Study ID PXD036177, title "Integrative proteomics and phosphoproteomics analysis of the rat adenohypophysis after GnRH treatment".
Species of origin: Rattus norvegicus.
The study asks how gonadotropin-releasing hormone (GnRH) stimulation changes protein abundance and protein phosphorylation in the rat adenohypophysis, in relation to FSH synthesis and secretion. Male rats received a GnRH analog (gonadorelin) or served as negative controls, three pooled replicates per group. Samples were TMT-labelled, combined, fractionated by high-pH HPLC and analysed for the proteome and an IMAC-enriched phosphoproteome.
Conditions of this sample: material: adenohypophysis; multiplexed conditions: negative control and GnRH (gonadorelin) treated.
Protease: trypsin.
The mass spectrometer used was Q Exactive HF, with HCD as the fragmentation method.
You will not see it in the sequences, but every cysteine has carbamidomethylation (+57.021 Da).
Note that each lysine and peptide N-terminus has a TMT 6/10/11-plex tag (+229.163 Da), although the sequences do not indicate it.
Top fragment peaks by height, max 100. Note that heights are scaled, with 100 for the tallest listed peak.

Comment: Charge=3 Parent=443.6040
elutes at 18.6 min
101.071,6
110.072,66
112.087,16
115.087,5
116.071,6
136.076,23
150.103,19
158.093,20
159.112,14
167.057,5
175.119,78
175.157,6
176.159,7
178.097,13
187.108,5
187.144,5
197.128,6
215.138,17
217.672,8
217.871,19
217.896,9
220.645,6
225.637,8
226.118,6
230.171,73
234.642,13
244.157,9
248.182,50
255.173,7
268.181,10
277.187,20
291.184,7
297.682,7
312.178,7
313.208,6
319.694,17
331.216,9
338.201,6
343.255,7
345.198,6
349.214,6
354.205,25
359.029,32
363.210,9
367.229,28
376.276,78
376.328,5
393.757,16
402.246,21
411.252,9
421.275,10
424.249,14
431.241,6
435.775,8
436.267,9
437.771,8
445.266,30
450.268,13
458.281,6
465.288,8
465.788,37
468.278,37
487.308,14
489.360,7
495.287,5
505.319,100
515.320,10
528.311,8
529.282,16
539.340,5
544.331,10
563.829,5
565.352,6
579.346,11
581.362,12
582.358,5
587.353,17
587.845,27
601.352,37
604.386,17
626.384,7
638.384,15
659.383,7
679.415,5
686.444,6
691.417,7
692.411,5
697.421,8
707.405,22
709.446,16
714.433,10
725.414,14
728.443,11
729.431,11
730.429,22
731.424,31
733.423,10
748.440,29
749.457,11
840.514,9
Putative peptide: HTLGSVEK (prob. 99%)
Modified residues: only the fixed ones | Formula: C53[13C]8H103N13[15N]2O17 | Calculated monoisotopic mass: 1327.7865 Da | Intensity explained: 40% | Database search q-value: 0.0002 | Source protein: TBC1 domain family, member 10b (Predicted) (Tbc1d10b, A6I9M3) | Location: 545-552 | Protein's organism: Rattus norvegicus | Precursor neutral mass: 1327.790 Da
Peaks accounted for: 110.07 = imm H; 225.64 = b2-H2O²⁺; 230.17 = tag ion; 234.64 = b2²⁺; 244.16 = y2-H2O²⁺; 291.18 = b3²⁺; 319.69 = b4²⁺; 354.21 = b5-H2O²⁺; 363.21 = b5²⁺; 367.23 = b1; 376.28 = y1; 450.27 = b2-H2O; 468.28 = b2; 487.31 = y2-H2O; 505.32 = y2; 581.36 = b3; 604.39 = y3; 638.38 = b4; 691.42 = y4; 697.42 = a5; 707.41 = b5-H2O; 725.41 = b5; 730.43 = y5-H2O; 748.44 = y5